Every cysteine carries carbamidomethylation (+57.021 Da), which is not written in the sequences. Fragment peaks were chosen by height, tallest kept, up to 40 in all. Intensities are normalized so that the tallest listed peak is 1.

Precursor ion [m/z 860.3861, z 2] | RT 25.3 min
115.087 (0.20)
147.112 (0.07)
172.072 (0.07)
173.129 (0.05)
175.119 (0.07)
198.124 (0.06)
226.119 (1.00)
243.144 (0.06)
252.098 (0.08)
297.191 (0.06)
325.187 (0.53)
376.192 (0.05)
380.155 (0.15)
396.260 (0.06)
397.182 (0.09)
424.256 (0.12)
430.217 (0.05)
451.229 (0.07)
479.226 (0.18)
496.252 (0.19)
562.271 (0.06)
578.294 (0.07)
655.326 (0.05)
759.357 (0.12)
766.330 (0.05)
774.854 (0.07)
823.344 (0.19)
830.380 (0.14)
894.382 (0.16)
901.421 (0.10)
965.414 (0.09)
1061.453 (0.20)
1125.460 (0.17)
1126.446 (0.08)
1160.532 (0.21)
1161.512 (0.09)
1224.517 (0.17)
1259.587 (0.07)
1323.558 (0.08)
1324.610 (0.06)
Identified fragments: 172.072 is b(2); 175.119 is y(1); 252.098 is b(3)-NH3; 325.187 is int. PQV; 376.192 is y(3); 380.155 is b(4)-NH3; 397.182 is b(4); 424.256 is int. PQVV; 479.226 is b(5)-NH3; 496.252 is b(5); 562.271 is y(4); 578.294 is b(6)-NH3; 655.326 is int. PQVVCA; 759.357 is y(7)-CH4SO; 766.330 is y(6); 774.854 is y(14) 2+; 823.344 is y(7); 894.382 is y(8); 901.421 is y(9)-CH4SO; 965.414 is y(9); 1061.453 is y(10)-CH4SO; 1125.460 is y(10); 1224.517 is y(11); 1259.587 is y(12)-CH4SO
Sequence: GNPQVVCAAGGM(+15.99)WNSR (0.99)
Modifications: oxidation on M12; Formula: C70H110N24O23S2; Calculated monoisotopic mass: 1718.7617 Da; Mass error: -2.4 ppm; Intensity explained: 57%; Bonds covered: 11 of 15; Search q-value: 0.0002; Protein match: Complement factor H (cfhl5, A0ABM3CBB4); Organism: Salmo salar; Stretches of unproven order: G1-N2, P3-Q4, G11-M12, N14-S15

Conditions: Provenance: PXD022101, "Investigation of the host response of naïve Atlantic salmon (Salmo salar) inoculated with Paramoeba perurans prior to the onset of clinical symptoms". The origin of the sample is Salmo salar. Recorded for this sample: material: blood serum. The proteins underwent trypsin digestion. Spectra were recorded on Q Exactive using HCD fragmentation.